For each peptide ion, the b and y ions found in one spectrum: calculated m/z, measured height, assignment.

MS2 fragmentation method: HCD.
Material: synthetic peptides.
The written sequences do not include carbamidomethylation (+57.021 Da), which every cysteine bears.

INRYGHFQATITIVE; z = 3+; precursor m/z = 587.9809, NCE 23
148.06 , 85.7 "y1"
228.13 , 1.3 "b2"
247.13 , 55.9 "y2"
360.21 , 5.2 "y3"
544.28 , 2.6 "b9^2+"
579.81 , 2.6 "y10^2+"
594.80 , 9.1 "b10^2+"
651.34 , 20.8 "b11^2+"
701.86 , 100.0 "b12^2+"
758.41 , 97.4 "b13^2+"
807.94 , 59.7 "b14^2+"

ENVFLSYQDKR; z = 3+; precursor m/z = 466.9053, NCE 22
175.12 , 2.0 "y1"
244.09 , 8.0 "b2"
303.21 , 8.0 "y2"
343.16 , 2.0 "b3"
355.19 , 6.0 "y5^2+"
398.70 , 54.0 "y6^2+"
418.24 , 1.0 "y3"
455.24 , 78.0 "y7^2+"
528.78 , 100.0 "y8^2+"
546.30 , 3.0 "y4"
578.31 , 28.0 "y9^2+"
635.33 , 5.0 "y10^2+"
709.36 , 2.0 "y5"
796.39 , 7.0 "y6"
909.48 , 1.0 "y7"

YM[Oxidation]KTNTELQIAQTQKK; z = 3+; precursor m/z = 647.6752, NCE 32
147.11 , 10.0 "y1"
275.21 , 10.0 "y2"
311.11 , 13.0 "b2"
352.21 , 10.0 "y6^2+"
403.27 , 8.0 "y3"
408.75 , 9.0 "y7^2+"
442.69 , 14.0 "b7^2+"
472.78 , 3.0 "y8^2+"
499.24 , 13.0 "b8^2+"
504.31 , 23.0 "y4"
529.32 , 8.0 "y9^2+"
563.27 , 15.0 "b9^2+"
632.37 , 22.0 "y5"
644.37 , 2.0 "y11^2+"
654.29 , 5.0 "b5"
701.39 , 4.0 "y12^2+"
703.41 , 97.0 "y6"
751.91 , 14.0 "y13^2+"
755.34 , 5.0 "b6"
815.96 , 49.0 "y14^2+"
816.49 , 100.0 "y7"
884.38 , 21.0 "b7"
889.48 , 6.0 "y15^2+"
944.55 , 28.0 "y8"
997.47 , 13.0 "b8"
1057.64 , 16.0 "y9"
1125.52 , 13.0 "b9"

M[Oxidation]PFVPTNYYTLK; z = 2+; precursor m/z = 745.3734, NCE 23
147.11 , 2.0 "y1"
245.10 , 16.0 "b2"
260.20 , 2.0 "y2"
361.24 , 3.0 "y3"
392.16 , 17.0 "b3"
491.23 , 48.0 "b4"
500.26 , 27.0 "y8^2+"
524.31 , 1.0 "y4"
623.33 , 2.0 "y10^2+"
671.86 , 6.0 "y11^2+"
902.46 , 2.0 "y7"
999.51 , 100.0 "y8"
1098.58 , 16.0 "y9"
1245.65 , 11.0 "y10"
1342.70 , 3.0 "y11"

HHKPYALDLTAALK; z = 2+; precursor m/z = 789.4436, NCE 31
147.11 , 9.0 "y1"
260.20 , 7.0 "y2"
275.13 , 100.0 "b2"
331.23 , 6.0 "y3"
402.27 , 4.0 "y4"
403.22 , 17.0 "b3"
481.75 , 2.0 "b8^2+"
503.32 , 4.0 "y5"
538.29 , 1.0 "b9^2+"
588.81 , 4.0 "b10^2+"
616.40 , 8.0 "y6"
624.33 , 13.0 "b11^2+"
652.38 , 5.0 "y12^2+"
659.85 , 16.0 "b12^2+"
663.34 , 2.0 "b5"
716.39 , 5.0 "b13^2+"
720.91 , 14.0 "y13^2+"
731.43 , 4.0 "y7"
844.51 , 1.0 "y8"
847.46 , 2.0 "b7"
915.55 , 3.0 "y9"
962.48 , 5.0 "b8"
1075.57 , 3.0 "b9"
1078.61 , 3.0 "y10"
1175.67 , 88.0 "y11"
1247.65 , 4.0 "b11"
1303.76 , 38.0 "y12"
1318.69 , 7.0 "b12"
1440.82 , 2.0 "y13"

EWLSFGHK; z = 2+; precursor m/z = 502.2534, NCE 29
147.11 , 6.0 "y1"
284.17 , 10.0 "y2"
316.13 , 16.0 "b2"
341.19 , 21.0 "y3"
344.69 , 13.0 "y6^2+"
437.73 , 5.0 "y7^2+"
488.26 , 27.0 "y4"
575.29 , 100.0 "y5"
688.38 , 67.0 "y6"
857.39 , 2.0 "b7"
874.46 , 2.0 "y7"

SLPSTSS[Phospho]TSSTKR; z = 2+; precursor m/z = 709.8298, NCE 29
175.12 , 2.0 "y1"
201.12 , 4.0 "b2"
298.18 , 1.0 "b3"
517.73 , 2.0 "y9^2+"
578.33 , 2.0 "y5"
609.77 , 100.0 "y11^2+"
666.31 , 1.0 "y12^2+"
679.37 , 2.0 "y6"
846.37 , 2.0 "y7"
933.40 , 2.0 "y8"
1034.45 , 3.0 "y9"
1121.48 , 4.0 "y10"
1218.54 , 9.0 "y11"

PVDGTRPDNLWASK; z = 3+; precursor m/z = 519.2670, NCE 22
197.13 , 18.2 "b2"
622.82 , 18.2 "y11^2+"
680.34 , 100.0 "y12^2+"
729.87 , 27.3 "y13^2+"

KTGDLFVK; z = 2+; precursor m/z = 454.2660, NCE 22
147.11 , 35.3 "y1"
230.15 , 5.9 "b2"
246.18 , 11.8 "y2"
390.22 , 1.2 "y7^2+"
393.25 , 3.5 "y3"
402.20 , 14.1 "b4"
506.33 , 18.8 "y4"
515.28 , 3.5 "b5"
662.35 , 10.6 "b6"
678.38 , 32.9 "y6"
761.42 , 32.9 "b7"
779.43 , 100.0 "y7"

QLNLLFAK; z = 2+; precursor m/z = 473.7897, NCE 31
147.11 , 64.6 "y1"
218.15 , 86.5 "y2"
242.15 , 10.4 "b2"
296.20 , 3.1 "y5^2+"
353.22 , 2.1 "y6^2+"
356.19 , 4.2 "b3"
365.22 , 100.0 "y3"
469.28 , 3.1 "b4"
478.30 , 78.1 "y4"
582.36 , 2.1 "b5"
591.39 , 28.1 "y5"
705.43 , 58.3 "y6"
800.47 , 4.2 "b7"
818.51 , 11.5 "y7"

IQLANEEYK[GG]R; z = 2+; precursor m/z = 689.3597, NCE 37
175.12 , 26.0 "y1"
242.15 , 84.0 "b2"
355.23 , 11.0 "b3"
417.26 , 9.0 "y2"
426.27 , 1.0 "b4"
580.32 , 22.0 "y3"
709.36 , 28.0 "y4"
838.41 , 21.0 "y5"
952.45 , 50.0 "y6"
1023.49 , 82.0 "y7"
1136.57 , 100.0 "y8"
1264.63 , 6.0 "y9"

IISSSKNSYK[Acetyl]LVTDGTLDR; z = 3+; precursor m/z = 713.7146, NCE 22
227.18 , 14.0 "b2"
314.21 , 2.0 "b3"
561.30 , 3.0 "y5"
575.81 , 3.0 "b10^2+"
632.35 , 7.0 "b11^2+"
676.33 , 4.0 "y6"
681.89 , 5.0 "b12^2+"
732.41 , 2.0 "b13^2+"
777.37 , 13.0 "y7"
789.92 , 1.0 "b14^2+"
826.44 , 2.0 "y14^2+"
869.95 , 3.0 "y15^2+"
876.44 , 2.0 "y8"
913.47 , 7.0 "y16^2+"
956.98 , 100.0 "y17^2+"
1013.53 , 6.0 "y18^2+"

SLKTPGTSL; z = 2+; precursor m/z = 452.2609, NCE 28
132.10 , 35.0 "y1"
201.12 , 31.0 "b2"
219.13 , 49.0 "y2"
329.22 , 4.0 "b3"
343.20 , 2.0 "b7^2+"
408.74 , 2.0 "y8^2+"
430.27 , 13.0 "b4"
474.26 , 40.0 "y5"
575.30 , 10.0 "y6"
584.34 , 8.0 "b6"
685.39 , 28.0 "b7"
703.40 , 100.0 "y7"
772.42 , 14.0 "b8"
816.48 , 3.0 "y8"

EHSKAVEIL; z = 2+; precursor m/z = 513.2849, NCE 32
132.10 , 57.0 "y1"
245.19 , 49.0 "y2"
267.11 , 63.0 "b2"
277.14 , 2.0 "b5^2+"
326.67 , 9.0 "b6^2+"
354.14 , 13.0 "b3"
391.20 , 31.0 "b7^2+"
447.74 , 22.0 "b8^2+"
448.76 , 16.0 "y8^2+"
482.24 , 9.0 "b4"
553.27 , 19.0 "b5"
652.34 , 36.0 "b6"
672.43 , 4.0 "y6"
759.46 , 22.0 "y7"
781.38 , 100.0 "b7"
894.47 , 21.0 "b8"